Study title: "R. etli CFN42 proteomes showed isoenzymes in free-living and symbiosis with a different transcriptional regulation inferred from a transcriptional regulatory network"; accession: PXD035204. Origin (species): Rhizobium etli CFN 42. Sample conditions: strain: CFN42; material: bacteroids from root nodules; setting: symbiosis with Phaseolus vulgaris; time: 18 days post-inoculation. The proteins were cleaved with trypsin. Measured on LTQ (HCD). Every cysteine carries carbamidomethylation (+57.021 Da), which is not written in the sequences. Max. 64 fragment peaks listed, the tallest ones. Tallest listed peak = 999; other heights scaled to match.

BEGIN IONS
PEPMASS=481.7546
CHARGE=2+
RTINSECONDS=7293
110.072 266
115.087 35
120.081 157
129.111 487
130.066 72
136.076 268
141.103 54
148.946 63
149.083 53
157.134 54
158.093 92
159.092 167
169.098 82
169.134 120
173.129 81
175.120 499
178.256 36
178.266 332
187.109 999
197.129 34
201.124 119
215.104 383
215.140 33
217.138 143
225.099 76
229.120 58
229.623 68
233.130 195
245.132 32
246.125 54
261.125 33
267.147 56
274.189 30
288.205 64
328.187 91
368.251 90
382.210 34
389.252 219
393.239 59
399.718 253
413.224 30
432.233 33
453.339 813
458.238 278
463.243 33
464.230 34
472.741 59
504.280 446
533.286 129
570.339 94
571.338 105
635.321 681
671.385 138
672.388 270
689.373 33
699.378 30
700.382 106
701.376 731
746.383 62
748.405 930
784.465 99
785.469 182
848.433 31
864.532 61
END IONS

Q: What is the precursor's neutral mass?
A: The m/z less the proton mass (1.00728), all multiplied by 2, is 961.495 Da.

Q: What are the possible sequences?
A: DVLMDLTR - near certain, 98%

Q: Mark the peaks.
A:
175.120  y1+
389.252  y3+
504.280  y4+
635.321  y5+
748.405  y6+
215.104  b2+
328.187  b3+
158.093  y1-NH3+
187.109  a2+

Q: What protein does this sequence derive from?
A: Regulatory protein VirG (RHE_PF00530, Q2JYB7), residues 187 to 194.